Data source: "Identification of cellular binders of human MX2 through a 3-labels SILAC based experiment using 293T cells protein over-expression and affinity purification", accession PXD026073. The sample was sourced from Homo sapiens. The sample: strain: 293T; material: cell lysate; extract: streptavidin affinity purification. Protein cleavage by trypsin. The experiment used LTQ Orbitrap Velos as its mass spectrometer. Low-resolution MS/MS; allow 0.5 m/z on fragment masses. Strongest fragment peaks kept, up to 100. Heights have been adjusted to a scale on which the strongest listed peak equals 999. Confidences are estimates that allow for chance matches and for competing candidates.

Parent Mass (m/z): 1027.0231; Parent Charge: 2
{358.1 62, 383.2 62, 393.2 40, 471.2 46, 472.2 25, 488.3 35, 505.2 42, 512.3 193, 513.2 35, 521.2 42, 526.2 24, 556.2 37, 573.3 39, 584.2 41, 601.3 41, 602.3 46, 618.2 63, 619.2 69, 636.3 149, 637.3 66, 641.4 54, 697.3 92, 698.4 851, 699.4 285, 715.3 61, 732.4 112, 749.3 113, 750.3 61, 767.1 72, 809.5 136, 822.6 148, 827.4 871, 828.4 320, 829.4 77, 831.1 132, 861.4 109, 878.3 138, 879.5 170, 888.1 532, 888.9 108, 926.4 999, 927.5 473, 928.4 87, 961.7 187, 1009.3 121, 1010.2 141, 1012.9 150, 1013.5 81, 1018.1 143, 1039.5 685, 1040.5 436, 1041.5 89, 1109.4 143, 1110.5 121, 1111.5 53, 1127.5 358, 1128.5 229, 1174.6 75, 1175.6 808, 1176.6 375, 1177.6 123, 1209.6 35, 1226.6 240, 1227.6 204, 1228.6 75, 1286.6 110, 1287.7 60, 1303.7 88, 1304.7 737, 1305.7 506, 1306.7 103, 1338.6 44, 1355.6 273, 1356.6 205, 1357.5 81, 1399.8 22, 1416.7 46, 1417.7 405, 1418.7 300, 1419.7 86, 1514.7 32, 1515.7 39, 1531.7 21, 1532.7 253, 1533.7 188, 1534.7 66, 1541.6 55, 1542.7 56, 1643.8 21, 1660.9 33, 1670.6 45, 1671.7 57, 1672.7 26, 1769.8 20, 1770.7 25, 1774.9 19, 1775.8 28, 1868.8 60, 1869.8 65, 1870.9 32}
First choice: MFNQDIEK[+8.0142]LVEGEEVVR[+10.0083]
Confidence: 99%
Modified residues: a heavy SILAC label on K8 and a heavy SILAC label on R17
Explained intensity: 82%
Bond coverage: 16 of 16
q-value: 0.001
Protein: Interferon-induced GTP-binding protein Mx2 (MX2, P20592)
Position in protein: 428-444
Protein's organism: Homo sapiens
Observed mass: 2052.032 Da
Residues the ladder does not order: none
Peak annotations: 383.2 (y3), 512.3 (y4), 641.4 (y5), 698.4 (y6), 827.4 (y7), 926.4 (y8), 1039.5 (y9), 1175.6 (y10), 1304.7 (y11), 1417.7 (y12), 1532.7 (y13), 767.1 (y13^2+), 1660.9 (y14), 831.1 (y14^2+), 1774.9 (y15), 888.1 (y15^2+), 961.7 (y16^2+), 393.2 (b3), 521.2 (b4), 636.3 (b5), 749.3 (b6), 878.3 (b7), 1127.5 (b9), 1226.6 (b10), 1355.6 (b11), 1541.6 (b13), 1670.6 (b14), 1769.8 (b15), 1868.8 (b16), 1286.6 (y11-H2O), 1399.8 (y12-H2O), 1514.7 (y13-H2O), 1515.7 (y13-NH3), 1643.8 (y14-NH3), 618.2 (b5-H2O), 619.2 (b5-NH3), 732.4 (b6-NH3), 861.4 (b7-NH3), 1109.4 (b9-H2O), 1209.6 (b10-NH3), 1338.6 (b11-NH3), 1018.1 (precursor-H2O^2+), 513.2 (y4 iso1), 637.3 (b5 iso1), 699.4 (y6 iso1), 750.3 (b6 iso1), 828.4 (y7 iso1), 927.5 (y8 iso1), 1040.5 (y9 iso1), 1128.5 (b9 iso1), 1176.6 (y10 iso1), 1227.6 (b10 iso1), 1305.7 (y11 iso1), 1356.6 (b11 iso1), 1418.7 (y12 iso1), 1533.7 (y13 iso1), 1542.7 (b13 iso1), 1671.7 (b14 iso1), 1770.7 (b15 iso1), 1869.8 (b16 iso1)